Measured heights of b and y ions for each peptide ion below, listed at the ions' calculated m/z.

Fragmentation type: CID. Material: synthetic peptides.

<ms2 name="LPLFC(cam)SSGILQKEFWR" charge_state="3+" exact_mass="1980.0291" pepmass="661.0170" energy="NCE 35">
<mz_values>211.144 254.637 324.228 361.198 383.206 447.235 471.297 503.777 508.267 560.319 588.830 631.327 632.346 637.309 675.862 718.359 737.392 755.877 765.404 805.391 810.926 829.411 862.413 893.463 903.966 975.497 1006.547 1088.581 1119.631 1176.652 1216.639 1263.684 1344.734 1350.716 1473.777 1510.747 1620.845 1657.816</mz_values>
<intensity_values>50 1 27 16 17 10 25 56 57 10 12 18 61 114 71 3 30 570 98 4 3 999 40 58 2 62 33 17 3 5 16 7 1 6 1 1 1 1</intensity_values>
<assignment>"b2" "y3²⁺" "b3" "y2" "y5²⁺" "y6²⁺" "b4" "y7²⁺" "y3" "y8²⁺" "y9²⁺" "b5" "y10²⁺" "y4" "y11²⁺" "b6" "b13²⁺" "y12²⁺" "y5" "b7" "b14²⁺" "y13²⁺" "b8" "y6" "b15²⁺" "b9" "y7" "b10" "y8" "y9" "b11" "y10" "b12" "y11" "b13" "y12" "b14" "y13"</assignment>
</ms2>

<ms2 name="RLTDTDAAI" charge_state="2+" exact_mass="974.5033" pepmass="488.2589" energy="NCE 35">
<mz_values>203.139 270.192 274.176 294.161 351.674 371.240 387.193 389.203 422.712 587.315 605.278 702.342 706.325 773.379 844.416</mz_values>
<intensity_values>97 5 9 1 2 6 153 6 999 13 2 31 3 316 727</intensity_values>
<assignment>"y2" "b2" "y3" "b5²⁺" "b6²⁺" "b3" "b7²⁺" "y4" "b8²⁺" "b5" "y6" "b6" "y7" "b7" "b8"</assignment>
</ms2>

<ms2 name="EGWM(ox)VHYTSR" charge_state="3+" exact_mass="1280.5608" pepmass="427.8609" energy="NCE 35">
<mz_values>175.119 182.103 187.071 262.151 263.635 332.164 363.199 373.151 381.698 455.216 460.192 510.716 520.186 526.262 548.256 554.232 576.766 619.254 663.321 756.313 762.389 909.425</mz_values>
<intensity_values>7 1 90 27 20 597 31 21 999 676 2 5 3 62 279 2 23 2 2 1 1 1</intensity_values>
<assignment>"y1" "y3²⁺" "b2" "y2" "y4²⁺" "y5²⁺" "y3" "b3" "y6²⁺" "y7²⁺" "b7²⁺" "b8²⁺" "b4" "y4" "y8²⁺" "b9²⁺" "y9²⁺" "b5" "y5" "b6" "y6" "y7"</assignment>
</ms2>